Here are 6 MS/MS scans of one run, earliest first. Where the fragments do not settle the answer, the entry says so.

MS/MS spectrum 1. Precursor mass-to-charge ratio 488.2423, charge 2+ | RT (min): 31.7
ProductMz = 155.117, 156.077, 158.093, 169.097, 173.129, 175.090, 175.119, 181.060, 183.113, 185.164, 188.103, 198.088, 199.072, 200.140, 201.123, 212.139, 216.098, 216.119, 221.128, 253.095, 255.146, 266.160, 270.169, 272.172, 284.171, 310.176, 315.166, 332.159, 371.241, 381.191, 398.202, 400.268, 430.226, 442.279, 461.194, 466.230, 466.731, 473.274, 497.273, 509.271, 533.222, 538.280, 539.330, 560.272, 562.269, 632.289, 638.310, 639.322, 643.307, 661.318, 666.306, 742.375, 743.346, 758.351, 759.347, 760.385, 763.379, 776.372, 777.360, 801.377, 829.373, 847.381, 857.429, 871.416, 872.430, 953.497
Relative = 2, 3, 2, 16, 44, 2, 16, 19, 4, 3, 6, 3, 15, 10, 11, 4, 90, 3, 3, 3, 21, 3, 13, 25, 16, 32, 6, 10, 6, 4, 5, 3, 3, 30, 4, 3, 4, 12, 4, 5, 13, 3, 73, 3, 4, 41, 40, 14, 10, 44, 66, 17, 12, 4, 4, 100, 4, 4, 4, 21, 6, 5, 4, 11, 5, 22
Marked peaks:
310.176  y2+
560.272  y4+
661.318  y5+
760.385  y6+
216.098  b2+
315.166  b3+
666.306  b6+
829.373  b7+
643.307  y5-H2O+
742.375  y6-H2O+
871.416  y7-NH3+
198.088  b2-H2O+
199.072  b2-NH3+
398.202  b4-H2O+
497.273  b5-H2O+
188.103  a2+
638.310  a6+
801.377  a7+
173.129  internal VT-CO
183.113  internal VT-H2O
201.123  internal VT
Peptide matches: {"SQVTVEYK with a sodium ion in place of a proton (+21.982 Da) (unlocalised)": "fairly confident"}

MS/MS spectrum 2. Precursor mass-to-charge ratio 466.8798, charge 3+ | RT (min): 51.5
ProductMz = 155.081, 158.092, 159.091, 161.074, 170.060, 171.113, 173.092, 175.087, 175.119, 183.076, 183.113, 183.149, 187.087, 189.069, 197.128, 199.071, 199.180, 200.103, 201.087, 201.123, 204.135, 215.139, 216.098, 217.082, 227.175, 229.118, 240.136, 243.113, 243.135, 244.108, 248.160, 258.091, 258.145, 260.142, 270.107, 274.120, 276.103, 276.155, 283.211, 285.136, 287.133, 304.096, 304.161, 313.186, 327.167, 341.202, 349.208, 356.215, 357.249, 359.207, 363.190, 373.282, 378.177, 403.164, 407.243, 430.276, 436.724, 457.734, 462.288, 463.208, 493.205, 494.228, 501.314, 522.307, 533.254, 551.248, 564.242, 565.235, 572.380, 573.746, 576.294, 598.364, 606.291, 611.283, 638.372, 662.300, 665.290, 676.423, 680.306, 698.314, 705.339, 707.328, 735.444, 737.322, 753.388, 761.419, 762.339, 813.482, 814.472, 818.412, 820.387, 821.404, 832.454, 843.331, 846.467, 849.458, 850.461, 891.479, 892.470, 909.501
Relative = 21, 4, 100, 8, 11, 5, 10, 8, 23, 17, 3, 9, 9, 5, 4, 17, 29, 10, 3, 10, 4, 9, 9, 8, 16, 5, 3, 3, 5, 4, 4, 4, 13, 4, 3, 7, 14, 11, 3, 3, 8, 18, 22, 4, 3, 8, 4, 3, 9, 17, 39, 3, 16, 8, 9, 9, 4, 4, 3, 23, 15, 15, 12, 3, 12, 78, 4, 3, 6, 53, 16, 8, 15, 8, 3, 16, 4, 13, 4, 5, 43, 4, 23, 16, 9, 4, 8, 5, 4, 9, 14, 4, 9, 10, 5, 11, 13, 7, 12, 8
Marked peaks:
276.155  y2+
363.190  y3+
494.228  y4+
551.248  y5+
737.322  y6+
260.142  b2+
359.207  b3+
533.254  b4+
662.300  b5+
258.145  y2-H2O+
173.092  y3-H2O++
243.113  b2-NH3+
341.202  b3-H2O+
258.091  internal GMS-H2O
276.103  internal GMS
403.164  internal VC(+71.04)E
159.091  imm W
Peptide matches: {"KMVC(+71.04)EWGMSEK": "fairly confident"}
Bond coverage: 8 of 10
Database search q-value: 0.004
Residues whose order the peaks leave open: K1-M2, E10-K11

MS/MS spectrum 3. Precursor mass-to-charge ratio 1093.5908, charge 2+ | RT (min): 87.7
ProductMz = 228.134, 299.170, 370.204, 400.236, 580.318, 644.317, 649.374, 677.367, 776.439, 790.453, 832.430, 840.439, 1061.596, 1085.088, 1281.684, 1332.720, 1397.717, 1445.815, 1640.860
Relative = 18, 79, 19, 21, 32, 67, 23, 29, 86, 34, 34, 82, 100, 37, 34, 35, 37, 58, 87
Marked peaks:
1061.596  y11+
228.134  b2+
299.170  b3+
370.204  b4+
Peptide matches: {"VQAAQPGRRC(+57.02)FVAGAIGPTTK via the M+1 peak": "tentative"}

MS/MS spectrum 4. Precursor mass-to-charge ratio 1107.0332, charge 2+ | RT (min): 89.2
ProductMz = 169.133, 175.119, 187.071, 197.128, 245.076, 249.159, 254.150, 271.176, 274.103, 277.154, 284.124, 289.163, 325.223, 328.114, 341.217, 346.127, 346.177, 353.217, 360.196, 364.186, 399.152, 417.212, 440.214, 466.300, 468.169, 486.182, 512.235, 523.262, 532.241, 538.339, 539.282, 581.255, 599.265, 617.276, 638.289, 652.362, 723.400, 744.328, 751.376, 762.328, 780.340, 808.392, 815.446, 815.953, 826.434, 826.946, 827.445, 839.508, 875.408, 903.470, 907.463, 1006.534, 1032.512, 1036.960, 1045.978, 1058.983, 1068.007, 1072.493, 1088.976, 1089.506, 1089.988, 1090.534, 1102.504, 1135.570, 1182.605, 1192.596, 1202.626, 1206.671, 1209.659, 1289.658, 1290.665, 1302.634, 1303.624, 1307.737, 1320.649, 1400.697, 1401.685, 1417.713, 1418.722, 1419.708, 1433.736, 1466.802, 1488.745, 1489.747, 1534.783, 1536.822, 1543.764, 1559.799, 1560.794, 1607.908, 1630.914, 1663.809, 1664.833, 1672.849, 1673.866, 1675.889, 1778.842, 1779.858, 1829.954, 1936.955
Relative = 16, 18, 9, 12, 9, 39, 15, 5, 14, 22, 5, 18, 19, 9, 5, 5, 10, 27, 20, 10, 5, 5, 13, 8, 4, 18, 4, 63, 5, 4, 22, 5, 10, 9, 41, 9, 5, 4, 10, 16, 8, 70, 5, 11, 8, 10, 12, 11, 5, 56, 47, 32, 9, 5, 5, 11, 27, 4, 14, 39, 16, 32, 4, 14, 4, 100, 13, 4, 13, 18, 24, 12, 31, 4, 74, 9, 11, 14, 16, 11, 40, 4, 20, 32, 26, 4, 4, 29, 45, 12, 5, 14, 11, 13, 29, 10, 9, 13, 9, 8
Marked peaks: nothing assigned
Peptide matches: no reliable match

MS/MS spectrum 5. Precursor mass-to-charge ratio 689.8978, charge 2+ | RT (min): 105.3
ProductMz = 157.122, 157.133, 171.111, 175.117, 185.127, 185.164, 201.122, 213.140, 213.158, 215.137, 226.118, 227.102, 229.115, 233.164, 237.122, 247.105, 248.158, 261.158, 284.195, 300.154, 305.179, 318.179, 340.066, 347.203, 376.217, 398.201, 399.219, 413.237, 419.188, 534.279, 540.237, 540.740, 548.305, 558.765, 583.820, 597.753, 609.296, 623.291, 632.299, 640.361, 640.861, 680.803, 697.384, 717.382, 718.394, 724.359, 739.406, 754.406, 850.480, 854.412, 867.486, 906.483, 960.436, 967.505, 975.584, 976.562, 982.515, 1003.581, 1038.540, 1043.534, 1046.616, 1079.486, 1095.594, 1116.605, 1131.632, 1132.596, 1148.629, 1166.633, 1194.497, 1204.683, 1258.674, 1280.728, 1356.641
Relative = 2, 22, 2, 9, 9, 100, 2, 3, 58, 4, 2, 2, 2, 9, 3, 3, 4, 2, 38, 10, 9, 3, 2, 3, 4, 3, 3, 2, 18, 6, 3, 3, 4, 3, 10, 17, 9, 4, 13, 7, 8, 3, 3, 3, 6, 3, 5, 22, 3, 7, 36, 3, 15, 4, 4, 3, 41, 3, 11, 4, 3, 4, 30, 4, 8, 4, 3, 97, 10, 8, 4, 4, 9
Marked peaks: nothing assigned
Peptide matches: no peptide assigned

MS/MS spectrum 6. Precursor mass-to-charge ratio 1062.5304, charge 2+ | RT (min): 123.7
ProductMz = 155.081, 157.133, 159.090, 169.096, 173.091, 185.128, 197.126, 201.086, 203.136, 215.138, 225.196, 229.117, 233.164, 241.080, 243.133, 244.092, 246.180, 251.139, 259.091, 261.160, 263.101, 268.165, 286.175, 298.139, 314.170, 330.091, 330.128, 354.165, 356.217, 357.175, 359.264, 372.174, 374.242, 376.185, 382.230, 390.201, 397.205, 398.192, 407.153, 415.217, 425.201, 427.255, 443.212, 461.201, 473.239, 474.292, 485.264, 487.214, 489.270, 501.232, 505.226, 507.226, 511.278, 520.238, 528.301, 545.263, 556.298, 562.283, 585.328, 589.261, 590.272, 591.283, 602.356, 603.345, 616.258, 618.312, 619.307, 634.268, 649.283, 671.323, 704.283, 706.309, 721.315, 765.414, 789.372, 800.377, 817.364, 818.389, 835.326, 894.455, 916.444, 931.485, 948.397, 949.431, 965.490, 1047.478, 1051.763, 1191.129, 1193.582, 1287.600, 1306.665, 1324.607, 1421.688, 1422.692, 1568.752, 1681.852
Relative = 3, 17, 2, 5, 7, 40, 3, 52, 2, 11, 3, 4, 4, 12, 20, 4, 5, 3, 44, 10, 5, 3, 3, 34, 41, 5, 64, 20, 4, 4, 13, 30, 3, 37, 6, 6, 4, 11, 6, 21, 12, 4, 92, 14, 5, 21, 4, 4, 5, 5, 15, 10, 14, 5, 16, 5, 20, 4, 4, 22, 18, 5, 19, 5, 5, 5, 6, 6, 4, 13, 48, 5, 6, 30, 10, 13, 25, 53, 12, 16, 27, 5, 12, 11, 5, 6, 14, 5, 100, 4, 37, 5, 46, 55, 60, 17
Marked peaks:
246.180  y2+
359.264  y3+
474.292  y4+
185.128  b2+
314.170  b3+
443.212  b4+
556.298  b5+
425.201  b4-H2O+
157.133  a2+
286.175  a3+
415.217  a4+
528.301  a5+
Peptide matches: {"IAEELMFGEASTGAQNDLVK via the M+1 peak": "doubtful"}

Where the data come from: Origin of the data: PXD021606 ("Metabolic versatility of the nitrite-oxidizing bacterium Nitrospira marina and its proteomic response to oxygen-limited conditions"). The origin of the sample is Nitrospira marina Nb-295. Nitrospira marina Nb-295 genome was analysed and its physiology tested; the proteome was compared between cultures grown at atmospheric O2 (~200 µM) and O2-limiting conditions (~5.6 µM). Cells were harvested in exponential growth from replicate cultures of each treatment and analysed by shotgun proteomics with spectral counting. Experimental condition: strain: Nb-295; material: cells. Enzyme used for proteolysis: trypsin. The instrument was Q Exactive.